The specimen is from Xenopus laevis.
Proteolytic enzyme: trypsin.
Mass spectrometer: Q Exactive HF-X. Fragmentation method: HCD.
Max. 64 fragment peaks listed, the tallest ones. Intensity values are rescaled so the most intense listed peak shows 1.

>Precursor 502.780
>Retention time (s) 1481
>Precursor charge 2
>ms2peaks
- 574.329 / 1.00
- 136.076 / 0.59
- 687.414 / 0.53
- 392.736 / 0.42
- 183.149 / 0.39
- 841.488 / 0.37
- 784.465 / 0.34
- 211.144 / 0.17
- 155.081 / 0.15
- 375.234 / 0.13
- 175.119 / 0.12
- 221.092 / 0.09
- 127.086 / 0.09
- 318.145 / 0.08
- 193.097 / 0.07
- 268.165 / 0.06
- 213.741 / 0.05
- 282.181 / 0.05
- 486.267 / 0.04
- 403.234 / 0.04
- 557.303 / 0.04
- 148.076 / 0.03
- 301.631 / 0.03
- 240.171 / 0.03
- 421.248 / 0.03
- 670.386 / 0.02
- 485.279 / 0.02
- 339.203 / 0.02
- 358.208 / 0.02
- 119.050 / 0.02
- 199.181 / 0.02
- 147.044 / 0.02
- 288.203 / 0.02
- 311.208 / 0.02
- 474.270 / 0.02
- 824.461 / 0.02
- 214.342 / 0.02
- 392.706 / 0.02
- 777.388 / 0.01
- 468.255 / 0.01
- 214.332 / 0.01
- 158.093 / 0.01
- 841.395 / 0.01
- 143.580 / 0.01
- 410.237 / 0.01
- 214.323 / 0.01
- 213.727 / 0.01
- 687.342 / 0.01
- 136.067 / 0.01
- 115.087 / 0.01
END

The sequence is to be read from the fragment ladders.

The precursor ion at m/z 502.780 carries charge 2+, so its neutral mass is 1003.545 Da.

Here is the y series, read from the C-terminus and starting from water plus a proton (19.018):
y1 175.119: +156.101 = R
y2 288.203: +113.084 = L/I
y3 375.234: +87.031 = S
y5 574.329: +199.095 = maybe A + Q; order not shown
y6 687.414: +113.085 = L/I
y7 784.465: +97.051 = P
y8 841.488: +57.023 = G
Last y -> MH+ (whole peptide): 163.06 = Y

Reading from the N-terminal end, the b series starts at a proton (1.007):
b2 221.092: +220.085 = maybe G + Y; order not shown
b3 318.145: +97.053 = P

Result: YGPL[199.095]SLR, incomplete where a mass is shown. Read L as L or I.

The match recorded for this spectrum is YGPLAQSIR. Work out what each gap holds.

199.095 = AQ (calculated 199.096)
Total: 1003.545 Da calculated, 1003.545 Da from the precursor.

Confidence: 0.99
Marked peaks: {"internal GP-CO": 127.086, "imm. Y": 136.076, "internal GP": 155.081, "y1-NH3": 158.093, "y1": 175.119, "internal PL-CO": 183.149, "a2": 193.097, "internal PL": 211.144, "b2": 221.092, "internal GPL": 268.165, "internal PLA": 282.181, "y2": 288.203, "b3": 318.145, "internal GPLA": 339.203, "y3-NH3": 358.208, "y3": 375.234, "y7 2+": 392.736, "internal PLAQ": 410.237, "y8 2+": 421.248, "y4-H2O": 485.279, "y4-NH3": 486.267, "y5-NH3": 557.303, "y5": 574.329, "y6-NH3": 670.386, "y6": 687.414, "y7": 784.465, "y8-NH3": 824.461, "y8": 841.488}